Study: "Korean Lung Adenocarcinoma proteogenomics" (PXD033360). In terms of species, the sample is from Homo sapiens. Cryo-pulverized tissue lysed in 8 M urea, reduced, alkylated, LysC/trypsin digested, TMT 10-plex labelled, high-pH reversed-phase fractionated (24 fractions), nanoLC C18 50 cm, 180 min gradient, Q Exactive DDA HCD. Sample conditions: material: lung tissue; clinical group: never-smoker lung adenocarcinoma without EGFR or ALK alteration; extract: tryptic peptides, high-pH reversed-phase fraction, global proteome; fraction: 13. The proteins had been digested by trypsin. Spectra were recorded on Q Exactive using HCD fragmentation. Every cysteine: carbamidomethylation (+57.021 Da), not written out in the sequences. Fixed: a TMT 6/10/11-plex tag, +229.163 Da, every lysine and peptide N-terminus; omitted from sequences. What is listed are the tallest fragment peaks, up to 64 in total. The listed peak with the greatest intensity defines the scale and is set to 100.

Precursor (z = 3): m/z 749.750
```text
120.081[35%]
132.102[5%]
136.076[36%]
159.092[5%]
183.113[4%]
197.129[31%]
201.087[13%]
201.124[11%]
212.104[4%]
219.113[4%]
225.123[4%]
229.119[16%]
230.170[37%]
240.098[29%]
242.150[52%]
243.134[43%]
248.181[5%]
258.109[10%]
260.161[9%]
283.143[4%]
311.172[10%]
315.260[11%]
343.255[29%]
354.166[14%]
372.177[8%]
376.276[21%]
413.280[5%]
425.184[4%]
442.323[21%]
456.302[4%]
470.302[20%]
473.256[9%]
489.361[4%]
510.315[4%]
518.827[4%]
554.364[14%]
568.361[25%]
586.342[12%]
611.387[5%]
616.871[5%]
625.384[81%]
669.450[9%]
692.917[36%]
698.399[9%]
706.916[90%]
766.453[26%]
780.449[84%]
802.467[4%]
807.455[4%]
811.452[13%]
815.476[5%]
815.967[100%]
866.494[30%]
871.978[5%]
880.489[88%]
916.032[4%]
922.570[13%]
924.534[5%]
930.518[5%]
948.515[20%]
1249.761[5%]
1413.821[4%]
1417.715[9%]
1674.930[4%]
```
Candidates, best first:
- LVLNRNPVNYFAEVEQI, 50%
- LVLNRNPVNYFAEVEQL, 50%
Mass alone cannot separate the I and L versions.
Neutral mass: 2246.228 Da
Explained peaks under the best match:
- 120.081: immonium F
- 132.102: y1+
- 136.076: immonium Y
- 197.129: PV internal
- 201.087: AE internal
- 201.124: EV-CO internal
- 212.104: NP internal
- 219.113: FA internal
- 229.119: EV internal
- 230.170: tag ion
- 240.098: EQ-H2O internal
- 242.150: y2-H2O+
- 243.134: y2-NH3+
- 258.109: EQ internal
- 260.161: y2+
- 311.172: NPV internal
- 315.260: a1+
- 343.255: b1+
- 372.177: y3-NH3+
- 413.280: b5++
- 425.184: NYF internal
- 442.323: b2+
- 470.302: b6++
- 510.315: b7-NH3++
- 518.827: b7++
- 568.361: b8++
- 616.871: b9-NH3++
- 625.384: b9++
- 669.450: b4+
- 698.399: b10-NH3++
- 706.916: b10++
- 780.449: b11++
- 807.455: b12-NH3++
- 815.967: b12++
- 871.978: b13-NH3++
- 880.489: b13++
- 922.570: b6-NH3+
- 1249.761: b9+